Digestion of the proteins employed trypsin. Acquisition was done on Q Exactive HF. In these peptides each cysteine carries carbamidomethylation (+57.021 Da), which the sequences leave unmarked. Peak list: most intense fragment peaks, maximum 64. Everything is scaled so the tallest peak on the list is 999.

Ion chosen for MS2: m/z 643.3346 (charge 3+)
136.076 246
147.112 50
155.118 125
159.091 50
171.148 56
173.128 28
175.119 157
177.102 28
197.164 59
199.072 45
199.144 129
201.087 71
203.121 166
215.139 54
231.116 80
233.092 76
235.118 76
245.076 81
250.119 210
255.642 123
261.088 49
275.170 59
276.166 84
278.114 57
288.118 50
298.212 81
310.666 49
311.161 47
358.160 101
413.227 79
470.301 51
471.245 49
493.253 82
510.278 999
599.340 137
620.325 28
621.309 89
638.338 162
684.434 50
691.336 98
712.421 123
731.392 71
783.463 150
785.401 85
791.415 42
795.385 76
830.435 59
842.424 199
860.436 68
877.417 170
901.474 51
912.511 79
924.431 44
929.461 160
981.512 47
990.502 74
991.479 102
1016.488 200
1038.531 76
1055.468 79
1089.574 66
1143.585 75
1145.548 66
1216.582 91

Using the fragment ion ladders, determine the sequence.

Since the precursor at m/z 643.3346 has charge 3+, its neutral mass is 1926.982 Da.

y ladder as read from the C-terminus, with water plus a proton (19.018) as the base:
y1 175.119: +156.101 = R
y2 276.166: +101.047 = T
y3 413.227: +137.061 = H
y4 510.278: +97.051 = P
y5 638.338: +128.060 = Q
y6 785.401: +147.063 = F
y7 842.424: +57.023 = G
y8 929.461: +87.037 = S
y9 1016.488: +87.027 = S
y10 1145.548: +129.060 = E
y11 1216.582: +71.034 = A
Beyond the last y ion, up to the whole peptide (MH+): 711.41 = a gap, not read here

b ions in order from the N-terminus, measured from a proton (1.007):
b? 470.301: +469.294 = a gap, not read here
b? 599.340: +129.039 = E
b? 712.421: +113.081 = L/I
b? 783.463: +71.042 = A
b? 912.511: +129.048 = E
b? 1143.585: +231.074 = a gap, perhaps A + C(+57.02)

That gives <469.294>ELAESSGFQPHTR; these steps do not settle the rest. L stands for leucine or isoleucine, which have the same mass.

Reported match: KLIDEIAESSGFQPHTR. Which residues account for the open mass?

KLID accounts for the 469.294 gap (calc. 469.290).
The peptide's calculated mass is 1926.980 Da.

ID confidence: near certain, 99%
Peak identities:
m/z 175.119: y1
m/z 276.166: y2
m/z 413.227: y3
m/z 510.278: y4
m/z 255.642: y4++
m/z 638.338: y5
m/z 785.401: y6
m/z 842.424: y7
m/z 929.461: y8
m/z 1016.488: y9
m/z 1145.548: y10
m/z 1216.582: y11
m/z 470.301: b4
m/z 599.340: b5
m/z 712.421: b6
m/z 783.463: b7
m/z 912.511: b8
m/z 1143.585: b11
m/z 493.253: y4-NH3
m/z 620.325: y5-H2O
m/z 621.309: y5-NH3
m/z 310.666: y5-H2O++
m/z 311.161: y5-NH3++
m/z 981.512: b9-H2O
m/z 201.087: int. AE
m/z 235.118: int. PH
m/z 245.076: int. DE
m/z 288.118: int. AES
m/z 358.160: int. IDE
m/z 471.245: int. LIDE